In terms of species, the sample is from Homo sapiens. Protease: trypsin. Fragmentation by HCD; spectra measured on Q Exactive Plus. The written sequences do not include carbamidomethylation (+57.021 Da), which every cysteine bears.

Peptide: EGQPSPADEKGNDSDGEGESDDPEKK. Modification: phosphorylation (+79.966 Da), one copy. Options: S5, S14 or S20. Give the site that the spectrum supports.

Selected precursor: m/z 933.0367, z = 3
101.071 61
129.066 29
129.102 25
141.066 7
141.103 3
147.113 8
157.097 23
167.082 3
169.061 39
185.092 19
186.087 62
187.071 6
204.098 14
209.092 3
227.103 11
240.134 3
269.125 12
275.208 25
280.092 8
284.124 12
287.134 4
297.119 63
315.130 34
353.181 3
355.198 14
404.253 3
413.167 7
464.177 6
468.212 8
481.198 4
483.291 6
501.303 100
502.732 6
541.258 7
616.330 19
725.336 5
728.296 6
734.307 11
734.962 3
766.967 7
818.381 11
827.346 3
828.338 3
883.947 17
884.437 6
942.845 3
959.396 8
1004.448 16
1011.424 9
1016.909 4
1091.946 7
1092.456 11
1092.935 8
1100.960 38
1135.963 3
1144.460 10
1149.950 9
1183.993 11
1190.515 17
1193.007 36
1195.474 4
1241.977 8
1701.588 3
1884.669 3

The modification must be on S14, not on S20, to fit y7 at 818.381, y9 at 1004.448 and y11 at 1190.515. A fit to y21^2+ at 1149.950 and y15 at 1701.588 is obtained with S14 and not with S5. The modification sits at S14, so the peptide is EGQPSPADEKGNDS[Phospho]DGEGESDDPEKK.

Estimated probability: 99%
Interpreted peaks:
mz,ion
147.113,y1
275.208,y2
404.253,y3
501.303,y4
616.330,y5
818.381,y7
1004.448,y9
502.732,y9^2+
1190.515,y11
1701.588,y15
1149.950,y21^2+
1241.977,y23^2+
187.071,b2
315.130,b3
129.102,y1-H2O
483.291,y4-H2O
959.396,y18-H3PO4^2+
1016.909,y19-H3PO4^2+
1100.960,y21-H3PO4^2+
1144.460,y22-H3PO4^2+
1193.007,y23-H3PO4^2+
169.061,b2-H2O
297.119,b3-H2O
481.198,b5-H2O
287.134,a3
157.097,internal-PS-CO
167.082,internal-PS-H2O
185.092,internal-PS
186.087,internal-GQ
209.092,internal-PE-H2O
227.103,internal-PE
284.124,internal-PAD
353.181,internal-PSPA
355.198,internal-PEK
413.167,internal-PADE
541.258,internal-PADEK
101.071,Imm-Q